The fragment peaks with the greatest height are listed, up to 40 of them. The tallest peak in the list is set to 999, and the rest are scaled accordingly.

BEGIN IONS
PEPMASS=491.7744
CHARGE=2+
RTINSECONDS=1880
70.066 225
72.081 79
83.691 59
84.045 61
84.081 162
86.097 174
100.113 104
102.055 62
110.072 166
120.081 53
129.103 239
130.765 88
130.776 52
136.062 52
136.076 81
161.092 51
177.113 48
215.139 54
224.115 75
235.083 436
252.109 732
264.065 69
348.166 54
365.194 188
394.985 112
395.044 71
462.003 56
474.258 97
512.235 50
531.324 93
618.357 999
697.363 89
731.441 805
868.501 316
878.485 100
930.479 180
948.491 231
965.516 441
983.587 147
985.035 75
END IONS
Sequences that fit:
- NHISSVRAV (confident, 99%)
Mods: none | Elemental formula: C41H71N15O13 | Mass error: -1.4 ppm | Explained intensity: 57% | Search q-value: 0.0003
Peak annotations: 531.324 is y5+, 618.357 is y6+, 731.441 is y7+, 868.501 is y8+, 252.109 is b2+, 365.194 is b3+, 235.083 is b2-NH3+, 348.166 is b3-NH3+, 224.115 is a2+, 72.081 is imm V, 86.097 is imm L/I, 110.072 is imm H

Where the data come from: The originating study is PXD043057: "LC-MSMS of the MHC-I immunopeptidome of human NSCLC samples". The sample material stems from Homo sapiens. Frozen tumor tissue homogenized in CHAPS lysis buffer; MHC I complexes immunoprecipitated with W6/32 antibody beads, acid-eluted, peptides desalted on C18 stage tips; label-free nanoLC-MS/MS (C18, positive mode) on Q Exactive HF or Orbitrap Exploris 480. Sample conditions: material: lung tumor tissue; clinical group: non-small cell lung carcinoma; extract: MHC class I immunoprecipitation (W6/32), eluted peptides. Sample preparation did not include digestion with a protease.